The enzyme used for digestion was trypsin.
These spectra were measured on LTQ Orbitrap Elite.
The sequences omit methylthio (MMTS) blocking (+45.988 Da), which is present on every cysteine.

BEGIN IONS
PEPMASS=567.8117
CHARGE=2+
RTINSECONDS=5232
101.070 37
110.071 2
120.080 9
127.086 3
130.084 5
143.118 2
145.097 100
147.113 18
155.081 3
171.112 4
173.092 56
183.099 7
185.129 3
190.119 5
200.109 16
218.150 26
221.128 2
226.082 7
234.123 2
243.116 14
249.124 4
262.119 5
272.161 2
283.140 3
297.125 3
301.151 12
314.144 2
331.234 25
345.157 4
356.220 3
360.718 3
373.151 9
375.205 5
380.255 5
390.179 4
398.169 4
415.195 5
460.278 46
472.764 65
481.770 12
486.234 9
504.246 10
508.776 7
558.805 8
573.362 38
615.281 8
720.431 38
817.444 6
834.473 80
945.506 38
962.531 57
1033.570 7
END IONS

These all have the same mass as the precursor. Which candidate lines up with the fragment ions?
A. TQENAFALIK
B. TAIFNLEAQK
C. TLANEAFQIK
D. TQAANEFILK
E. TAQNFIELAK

E
Match counts for b and y ions: 2 for A, 5 for B, 2 for C, 6 for D and 14 for E.

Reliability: 99%
Annotated peaks:
mz,ion
101.070,Imm-Q
120.080,Imm-F
130.084,y1-NH3+
145.097,a2+
147.113,y1+
155.081,b2-H2O+
173.092,b2+
185.129,int. LA
218.150,y2+
234.123,int. NF-CO
262.119,int. NF
283.140,b3-H2O+
301.151,b3+
314.144,int. AQN
331.234,y3+
356.220,int. IEL
360.718,y6++
375.205,int. NFI
390.179,int. QNF
398.169,b4-NH3+
415.195,b4+
460.278,y4+
472.764,y8-H2O++
481.770,y8++
504.246,int. NFIE
508.776,y9-NH3++
558.805,precursor-H2O++
573.362,y5+
720.431,y6+
817.444,y7-NH3+
834.473,y7+
945.506,y8-NH3+
962.531,y8+
1033.570,y9+